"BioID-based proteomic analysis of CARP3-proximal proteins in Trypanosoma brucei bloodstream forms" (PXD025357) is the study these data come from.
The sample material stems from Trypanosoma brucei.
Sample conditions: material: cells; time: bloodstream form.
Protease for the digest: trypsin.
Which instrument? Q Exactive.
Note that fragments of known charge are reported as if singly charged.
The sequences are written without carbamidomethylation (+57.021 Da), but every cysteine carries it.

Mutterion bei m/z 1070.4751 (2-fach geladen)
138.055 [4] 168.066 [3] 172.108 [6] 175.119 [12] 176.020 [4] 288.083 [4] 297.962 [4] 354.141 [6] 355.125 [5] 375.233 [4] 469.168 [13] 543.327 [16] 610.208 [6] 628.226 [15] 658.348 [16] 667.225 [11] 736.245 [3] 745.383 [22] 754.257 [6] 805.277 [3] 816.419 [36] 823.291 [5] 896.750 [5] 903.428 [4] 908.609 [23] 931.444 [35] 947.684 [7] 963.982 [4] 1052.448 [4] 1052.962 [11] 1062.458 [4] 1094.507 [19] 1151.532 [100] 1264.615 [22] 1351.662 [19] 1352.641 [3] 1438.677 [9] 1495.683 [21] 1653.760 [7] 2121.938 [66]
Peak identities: 175.119 (y1), 375.233 (y3), 543.327 (y5), 658.348 (y6), 745.383 (y7), 816.419 (y8), 931.444 (y9), 1094.507 (y10), 1151.532 (y11), 1264.615 (y12), 1351.662 (y13), 1438.677 (y14), 1495.683 (y15), 1653.760 (y17), 354.141 (b4-H2O), 355.125 (b4-NH3), 469.168 (b5-H2O), 628.226 (b7-NH3), 172.108 (a2), 288.083 (GDD internal)
Interpretation: QAGDDGTGSSLGYDASS(+27.99)PASLR [high]
Modified residues: formylation on S17
Formula: C86H134N26O38
Precursor mass error: +0.2 ppm
Matched intensity: 68%
Cleavages seen: 14 of 21
Order taken from the database: Q1-D5, G6-T7, P18-A19, S20-L21